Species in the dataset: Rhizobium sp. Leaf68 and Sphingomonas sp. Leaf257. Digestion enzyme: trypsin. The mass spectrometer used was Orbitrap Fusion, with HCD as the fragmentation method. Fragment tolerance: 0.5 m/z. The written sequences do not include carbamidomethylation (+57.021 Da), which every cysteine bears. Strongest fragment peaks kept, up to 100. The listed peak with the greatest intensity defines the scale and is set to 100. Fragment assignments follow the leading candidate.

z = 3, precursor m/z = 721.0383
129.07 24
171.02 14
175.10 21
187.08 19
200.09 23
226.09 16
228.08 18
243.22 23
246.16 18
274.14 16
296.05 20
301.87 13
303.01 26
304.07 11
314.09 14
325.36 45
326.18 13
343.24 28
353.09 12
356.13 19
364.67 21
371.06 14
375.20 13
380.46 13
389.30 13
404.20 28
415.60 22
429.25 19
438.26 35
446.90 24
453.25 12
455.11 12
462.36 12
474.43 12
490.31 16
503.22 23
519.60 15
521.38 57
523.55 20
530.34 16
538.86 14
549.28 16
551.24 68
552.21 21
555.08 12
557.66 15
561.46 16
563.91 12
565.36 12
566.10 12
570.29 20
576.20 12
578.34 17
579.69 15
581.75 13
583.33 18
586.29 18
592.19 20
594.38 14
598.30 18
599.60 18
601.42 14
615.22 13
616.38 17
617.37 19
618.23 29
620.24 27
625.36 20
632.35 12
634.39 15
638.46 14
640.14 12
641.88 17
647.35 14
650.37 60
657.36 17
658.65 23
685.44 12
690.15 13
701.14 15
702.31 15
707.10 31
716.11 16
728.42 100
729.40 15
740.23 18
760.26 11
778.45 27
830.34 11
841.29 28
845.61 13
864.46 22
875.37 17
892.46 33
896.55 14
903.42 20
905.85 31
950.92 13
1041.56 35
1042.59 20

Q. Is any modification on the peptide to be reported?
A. None to report.

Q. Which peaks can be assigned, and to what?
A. 175.10 -> y1 +R, 404.20 -> y3 +TQ, 728.42 -> y6 +PQV, 1041.56 -> y9 +PTD, 521.38 -> y9++, 296.05 -> b3 +AHS, 438.26 -> b5 +AA, 551.24 -> b6 +I, 650.37 -> b7 +V, 778.45 -> b8 +Q, 892.46 -> b9 +N, 446.90 -> b9++, 632.35 -> b7-H2O, 503.22 -> y4 or b10++, 552.21 -> b6 M+1, 729.40 -> y6 M+1, 1042.59 -> y9 M+1

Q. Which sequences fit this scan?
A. {"AHSAAIVQNIDPTDPQVTQR": "very high"}

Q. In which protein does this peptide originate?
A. MFS transporter (HKX05_00060, A0A7Y7QWL9, Sphingomonas sanguinis), residues 455 to 474 (not unique: other genes encoding it, 2).

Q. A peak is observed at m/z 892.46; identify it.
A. The ion at m/z 892.46 is b9, corresponding to the first 9 residues (AHSAAIVQN), charge 1+.

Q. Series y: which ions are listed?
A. y1, y3, y6 and y9.

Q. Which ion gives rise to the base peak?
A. The peak at m/z 728.42 belongs to y6, i.e. the last 6 residues (PQVTQR), charge 1+.